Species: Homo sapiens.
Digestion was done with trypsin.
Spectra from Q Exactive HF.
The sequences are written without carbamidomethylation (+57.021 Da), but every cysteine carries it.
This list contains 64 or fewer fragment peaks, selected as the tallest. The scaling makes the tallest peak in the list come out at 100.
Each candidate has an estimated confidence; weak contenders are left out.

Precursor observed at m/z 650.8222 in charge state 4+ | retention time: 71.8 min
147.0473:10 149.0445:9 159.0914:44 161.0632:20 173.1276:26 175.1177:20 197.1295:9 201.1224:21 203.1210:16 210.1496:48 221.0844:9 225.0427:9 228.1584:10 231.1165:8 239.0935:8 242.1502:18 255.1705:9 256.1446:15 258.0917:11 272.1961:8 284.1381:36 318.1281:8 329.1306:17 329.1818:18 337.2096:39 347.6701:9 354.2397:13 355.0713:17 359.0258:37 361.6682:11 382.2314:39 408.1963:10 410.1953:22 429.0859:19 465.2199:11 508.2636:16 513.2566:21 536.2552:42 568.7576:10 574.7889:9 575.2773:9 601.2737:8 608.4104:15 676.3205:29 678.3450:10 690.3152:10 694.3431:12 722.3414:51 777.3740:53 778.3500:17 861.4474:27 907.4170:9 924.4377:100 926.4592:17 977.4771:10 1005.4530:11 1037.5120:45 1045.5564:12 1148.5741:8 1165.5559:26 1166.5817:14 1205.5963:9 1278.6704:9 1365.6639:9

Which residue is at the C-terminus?
Arginine, written R.

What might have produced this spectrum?
AAQHGAWPWMVSLQIFTYNSHR
Assignment confidence: very high, 99%

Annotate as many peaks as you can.
y1 = 175.12 | y4 = 513.26 | y5 = 676.32 | y6 = 777.37 | y7 = 924.44 | y8 = 1037.51 | y9 = 1165.56 | y10 = 1278.67 | y11 = 1365.66 | b4 = 408.20 | b5 = 465.22 | b6 = 536.26 | b7 = 722.34 | b7^2 = 361.67 | b8^2 = 410.20 | b9 = 1005.45 | b10^2 = 568.76 | y7-NH3 = 907.42 | y9-NH3^2 = 574.79 | a6 = 508.26 | a7 = 694.34 | internal-SL-CO = 173.13 | internal-SL = 201.12 | internal-MV-CO = 203.12 | internal-MV = 231.12 | internal-LQ = 242.15 | internal-WP-CO = 256.14 | internal-WP = 284.14 | internal-WM = 318.13 | internal-SLQ = 329.18 | internal-PWMVS = 601.27 | Imm-W = 159.09

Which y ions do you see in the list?
y1, y4, y5, y6, y7, y8, y9, y10 and y11.

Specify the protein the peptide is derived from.
Acrosin (ACR, P10323), residues 48 to 69.

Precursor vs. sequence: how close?
The error is +2.1 ppm, given a calculated m/z of 650.8208.